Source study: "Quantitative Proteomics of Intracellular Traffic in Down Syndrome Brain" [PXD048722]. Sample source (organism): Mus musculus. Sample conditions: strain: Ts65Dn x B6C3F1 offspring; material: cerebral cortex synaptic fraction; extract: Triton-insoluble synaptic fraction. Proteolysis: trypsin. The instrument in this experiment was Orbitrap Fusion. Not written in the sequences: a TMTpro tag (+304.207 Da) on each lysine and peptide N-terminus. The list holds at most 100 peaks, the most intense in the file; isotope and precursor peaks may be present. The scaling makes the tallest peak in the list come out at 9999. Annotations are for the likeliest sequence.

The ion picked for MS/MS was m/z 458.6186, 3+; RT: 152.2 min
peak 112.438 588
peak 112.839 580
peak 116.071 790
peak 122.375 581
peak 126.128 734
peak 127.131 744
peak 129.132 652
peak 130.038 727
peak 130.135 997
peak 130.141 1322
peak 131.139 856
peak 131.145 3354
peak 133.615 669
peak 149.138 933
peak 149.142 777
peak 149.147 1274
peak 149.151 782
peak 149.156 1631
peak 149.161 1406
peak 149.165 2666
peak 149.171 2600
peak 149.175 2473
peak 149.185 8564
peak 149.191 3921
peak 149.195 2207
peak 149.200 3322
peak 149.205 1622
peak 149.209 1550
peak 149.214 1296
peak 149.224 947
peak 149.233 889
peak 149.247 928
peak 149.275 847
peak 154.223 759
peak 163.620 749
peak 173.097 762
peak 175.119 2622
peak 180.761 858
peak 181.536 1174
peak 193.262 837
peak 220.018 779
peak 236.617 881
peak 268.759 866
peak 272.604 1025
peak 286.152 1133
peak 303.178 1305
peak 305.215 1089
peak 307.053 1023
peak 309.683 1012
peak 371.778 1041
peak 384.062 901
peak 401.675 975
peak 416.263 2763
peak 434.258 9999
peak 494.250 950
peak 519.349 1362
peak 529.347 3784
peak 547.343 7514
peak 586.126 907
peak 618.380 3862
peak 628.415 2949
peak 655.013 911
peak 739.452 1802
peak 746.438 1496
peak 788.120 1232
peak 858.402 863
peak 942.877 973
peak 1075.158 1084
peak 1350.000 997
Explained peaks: 175.12 = y(1) +R; 303.18 = y(2) +Q; 416.26 = y(3) +L; 529.35 = y(4) +L; 628.42 = y(5) +V; 434.26 = b(1) +E; 547.34 = b(2) +L; 618.38 = b(3) +A; 746.44 = b(4) +Q; 286.15 = y(2)-NH3; 739.45 = y(6)-NH3; 519.35 = a(2); 305.22 = cleaved tag; 126.13 = reporter; 127.13 = reporter; 129.13 = reporter; 130.14 = reporter; 130.14 = reporter; 131.14 = reporter; 131.15 = reporter
Leading candidate: ELAQVLLQR, 0.99
Modified residues: only the fixed ones | Monoisotopic mass: 1372.8363 Da | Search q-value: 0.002